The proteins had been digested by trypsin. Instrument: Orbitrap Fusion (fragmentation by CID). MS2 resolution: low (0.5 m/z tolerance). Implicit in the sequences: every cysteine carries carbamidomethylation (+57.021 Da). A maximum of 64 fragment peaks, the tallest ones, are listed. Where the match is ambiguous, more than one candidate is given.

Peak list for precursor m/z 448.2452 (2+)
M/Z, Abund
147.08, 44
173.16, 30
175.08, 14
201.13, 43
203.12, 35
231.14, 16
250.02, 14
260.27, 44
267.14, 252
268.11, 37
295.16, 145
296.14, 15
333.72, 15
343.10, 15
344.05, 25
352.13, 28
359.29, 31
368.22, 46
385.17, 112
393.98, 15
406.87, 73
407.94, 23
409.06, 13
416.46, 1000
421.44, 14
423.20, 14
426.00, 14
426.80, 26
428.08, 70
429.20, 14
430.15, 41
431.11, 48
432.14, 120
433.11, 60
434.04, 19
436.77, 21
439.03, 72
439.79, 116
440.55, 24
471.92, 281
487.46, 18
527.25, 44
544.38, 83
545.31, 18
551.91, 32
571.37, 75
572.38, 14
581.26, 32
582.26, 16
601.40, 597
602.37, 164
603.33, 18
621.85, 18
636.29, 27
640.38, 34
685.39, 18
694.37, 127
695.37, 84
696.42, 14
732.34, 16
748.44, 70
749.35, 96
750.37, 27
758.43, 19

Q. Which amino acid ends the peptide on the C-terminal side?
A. The residue is lysine (K).

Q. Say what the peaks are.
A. 601.40 y6, 267.14 a2, 602.37 y6 isotope, 295.16 b2, 749.35 b7, 544.38 y5, 748.44 y7, 260.27 y2, 527.25 y5-NH3, 147.08 y1, 359.29 y3, 352.13 b3, 636.29 b6, 750.37 b7 isotope, 545.31 y5 isotope

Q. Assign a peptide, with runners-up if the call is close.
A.
1. M[+15.9949]FGGQVIK: 0.85
2. MYGGQVIK: 0.10

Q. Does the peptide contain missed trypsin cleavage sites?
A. No.

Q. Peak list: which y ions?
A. y1, y2, y3, y5, y6 and y7.

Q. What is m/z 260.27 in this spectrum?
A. m/z 260.27, ion y2, the last 2 residues (IK), charge 1+.

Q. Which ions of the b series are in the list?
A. b2, b3, b6 and b7.